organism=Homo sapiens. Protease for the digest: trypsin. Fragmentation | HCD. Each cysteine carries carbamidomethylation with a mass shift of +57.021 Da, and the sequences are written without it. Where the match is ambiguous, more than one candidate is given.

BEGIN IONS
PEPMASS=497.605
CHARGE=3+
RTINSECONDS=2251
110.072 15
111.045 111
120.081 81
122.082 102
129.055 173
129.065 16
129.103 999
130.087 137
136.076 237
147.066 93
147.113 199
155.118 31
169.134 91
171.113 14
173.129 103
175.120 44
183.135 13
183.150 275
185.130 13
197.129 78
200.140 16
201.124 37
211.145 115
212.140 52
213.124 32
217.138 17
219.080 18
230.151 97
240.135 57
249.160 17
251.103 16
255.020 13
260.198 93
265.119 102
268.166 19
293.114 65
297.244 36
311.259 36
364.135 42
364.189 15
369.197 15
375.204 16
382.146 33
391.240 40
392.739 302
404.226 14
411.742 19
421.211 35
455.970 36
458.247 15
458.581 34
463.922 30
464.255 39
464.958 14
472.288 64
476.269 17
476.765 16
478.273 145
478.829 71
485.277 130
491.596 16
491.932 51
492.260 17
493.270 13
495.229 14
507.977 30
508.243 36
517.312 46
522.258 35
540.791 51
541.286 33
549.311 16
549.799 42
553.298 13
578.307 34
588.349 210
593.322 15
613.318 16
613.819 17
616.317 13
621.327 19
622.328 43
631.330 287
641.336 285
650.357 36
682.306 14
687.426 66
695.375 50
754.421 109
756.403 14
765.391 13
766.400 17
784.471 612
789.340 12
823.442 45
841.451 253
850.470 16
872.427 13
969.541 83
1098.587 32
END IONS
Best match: TKYEKSLYSMIK
Posterior probability: 99%
Modified residues: none | Calculated monoisotopic mass: 1489.7851 Da | Species: Homo sapiens
Assignments:
y(1) +K 147.113
y(2) +I 260.198
y(3) +M 391.240
y(4) +S 478.273
y(5) +Y 641.336
y(6) +L 754.421
y(7) +S 841.451
y(8) +K 969.541
y(8)(2+) 485.277
y(9) +E 1098.587
y(9)(2+) 549.799
y(10)(2+) +Y 631.330
y(11)(2+) +K 695.375
y(11)(3+) 463.922
b(2) +TK 230.151
b(4) +YE 522.258
b(5) +K 650.357
b(6)(2+) +S 369.197
b(7) +L 850.470
y(1)-H2O 129.103
y(1)-NH3 130.087
y(7)-H2O 823.442
y(8)-H2O(2+) 476.269
y(8)-NH3(2+) 476.765
y(9)-H2O(2+) 540.791
y(9)-NH3(2+) 541.286
y(10)-H2O(2+) 622.328
b(2)-H2O 212.140
b(2)-NH3 213.124
b(3)-H2O 375.204
prec-H2O(3+) 491.596
prec-NH3(3+) 491.932
YSM-H2O internal 364.135
SLY internal 364.189
YSM internal 382.146
KYE internal 421.211
LYSM internal 495.229
YEKS internal 508.243
Y immonium 136.076
y(11)(3+) iso1 464.255